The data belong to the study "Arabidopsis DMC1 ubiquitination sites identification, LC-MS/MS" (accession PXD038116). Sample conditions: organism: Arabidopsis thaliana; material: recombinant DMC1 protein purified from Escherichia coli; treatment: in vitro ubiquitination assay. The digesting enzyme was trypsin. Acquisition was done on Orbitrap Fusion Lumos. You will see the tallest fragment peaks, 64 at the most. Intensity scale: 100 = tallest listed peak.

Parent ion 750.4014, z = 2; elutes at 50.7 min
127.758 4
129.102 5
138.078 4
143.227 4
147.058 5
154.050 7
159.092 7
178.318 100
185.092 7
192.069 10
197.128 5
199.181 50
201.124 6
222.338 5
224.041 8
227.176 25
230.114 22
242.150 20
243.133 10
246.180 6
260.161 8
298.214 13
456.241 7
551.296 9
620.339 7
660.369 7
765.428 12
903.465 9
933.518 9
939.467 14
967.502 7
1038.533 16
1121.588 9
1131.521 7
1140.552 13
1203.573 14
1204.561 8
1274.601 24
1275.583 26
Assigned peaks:
260.161	y2
230.114	b2
551.296	b5
765.428	b7
939.467	b8
1038.533	b9
242.150	y2-H2O
243.133	y2-NH3
1121.588	b10-H2O
Matches:
1. TQLAHTLC[Propionamide]VTTQL (0.99)
Mods: propionamide on C8 | Formula: C64H110N18O21S | Calculated mass: 1498.7814 Da | Peptide ends: one end was not made by the enzyme